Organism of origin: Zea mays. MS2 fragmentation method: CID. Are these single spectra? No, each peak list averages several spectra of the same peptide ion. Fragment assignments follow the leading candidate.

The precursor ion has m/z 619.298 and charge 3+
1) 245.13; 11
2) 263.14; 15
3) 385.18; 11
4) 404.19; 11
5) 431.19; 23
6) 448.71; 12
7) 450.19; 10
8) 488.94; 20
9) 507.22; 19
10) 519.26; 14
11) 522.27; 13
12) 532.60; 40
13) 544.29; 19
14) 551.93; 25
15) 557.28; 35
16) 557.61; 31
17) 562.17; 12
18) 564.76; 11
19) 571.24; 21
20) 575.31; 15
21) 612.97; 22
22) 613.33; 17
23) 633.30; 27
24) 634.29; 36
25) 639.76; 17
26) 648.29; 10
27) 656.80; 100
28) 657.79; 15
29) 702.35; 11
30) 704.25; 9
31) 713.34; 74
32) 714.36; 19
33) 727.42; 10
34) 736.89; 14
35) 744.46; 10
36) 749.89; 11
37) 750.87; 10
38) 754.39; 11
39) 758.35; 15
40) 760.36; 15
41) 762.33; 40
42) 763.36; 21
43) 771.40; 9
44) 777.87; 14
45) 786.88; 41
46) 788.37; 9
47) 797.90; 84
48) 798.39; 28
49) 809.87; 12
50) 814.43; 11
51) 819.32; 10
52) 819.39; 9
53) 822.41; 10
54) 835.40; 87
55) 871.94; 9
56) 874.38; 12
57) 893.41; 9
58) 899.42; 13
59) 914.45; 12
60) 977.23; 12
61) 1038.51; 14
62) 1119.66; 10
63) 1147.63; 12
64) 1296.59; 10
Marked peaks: 633.30: y5, 762.33: y6 +E, 450.19: y7++ +H, 507.22: y8++ +N, 656.80: y10++ +WL, 713.34: y11++ +I, 786.88: y12++ +F, 835.40: y13++ +P, 557.28: y13+++, 431.19: b4, 648.29: y10-NH3++, 777.87: y12-H2O++, 544.29: internal PFIW, 771.40: internal PFIWLN, 557.61: y13+++ iso1
Shortlist:
1. DAPFIWLNHEPTEMR (secure, 99%)
Mods: none; Molecular formula: C84H122N22O24S; Share of listed intensity explained: 41%; Backbone bonds with an ion: 8 of 14; Stretches of unproven order: D1-A2, W6-L7, P11-R15